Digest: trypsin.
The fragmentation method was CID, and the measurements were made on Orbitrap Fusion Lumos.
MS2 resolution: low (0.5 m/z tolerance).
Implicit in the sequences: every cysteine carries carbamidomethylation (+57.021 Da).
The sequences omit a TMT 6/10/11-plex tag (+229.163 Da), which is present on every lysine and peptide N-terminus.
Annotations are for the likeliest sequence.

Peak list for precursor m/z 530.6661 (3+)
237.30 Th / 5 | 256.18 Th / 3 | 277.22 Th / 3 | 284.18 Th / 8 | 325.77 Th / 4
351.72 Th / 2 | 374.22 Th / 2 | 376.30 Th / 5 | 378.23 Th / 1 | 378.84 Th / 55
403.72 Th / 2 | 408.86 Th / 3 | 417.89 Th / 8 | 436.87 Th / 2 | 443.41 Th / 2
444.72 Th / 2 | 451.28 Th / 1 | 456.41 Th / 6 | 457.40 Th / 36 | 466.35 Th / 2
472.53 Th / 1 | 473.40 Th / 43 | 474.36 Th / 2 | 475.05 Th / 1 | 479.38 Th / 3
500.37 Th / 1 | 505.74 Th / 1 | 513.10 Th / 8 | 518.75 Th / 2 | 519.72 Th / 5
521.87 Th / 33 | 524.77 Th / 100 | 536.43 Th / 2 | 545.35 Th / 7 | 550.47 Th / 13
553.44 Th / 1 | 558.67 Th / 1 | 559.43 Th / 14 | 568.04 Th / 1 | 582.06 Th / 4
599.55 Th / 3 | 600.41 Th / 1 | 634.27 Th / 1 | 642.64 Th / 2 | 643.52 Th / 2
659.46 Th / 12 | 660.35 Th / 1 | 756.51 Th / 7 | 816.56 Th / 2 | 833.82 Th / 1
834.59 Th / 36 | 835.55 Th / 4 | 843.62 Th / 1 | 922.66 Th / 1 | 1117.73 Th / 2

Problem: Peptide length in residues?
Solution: Residues: 10.

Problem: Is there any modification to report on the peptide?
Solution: The answer is no.

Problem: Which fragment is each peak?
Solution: 237.30 y2++, 374.22 b5++, 376.30 y1, 378.84 y4++, 408.86 b6-H2O++, 417.89 b6++, 456.41 b2, 457.40 b7-H2O++, 466.35 b7++, 473.40 y2, 474.36 y2 isotope, 524.77 precursor-H2O+++, 550.47 b8-H2O++, 553.44 b3, 559.43 b8++, 659.46 y3, 660.35 y3 isotope, 756.51 y4, 816.56 b6-H2O, 834.59 b6, 835.55 b6 isotope, 1117.73 b8

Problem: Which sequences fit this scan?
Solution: ILPPPSPWPK
How sure: 0.99

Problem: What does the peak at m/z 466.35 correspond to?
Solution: Ion b7++ is the peak at m/z 466.35: the first 7 residues (ILPPPSP), charge 2+.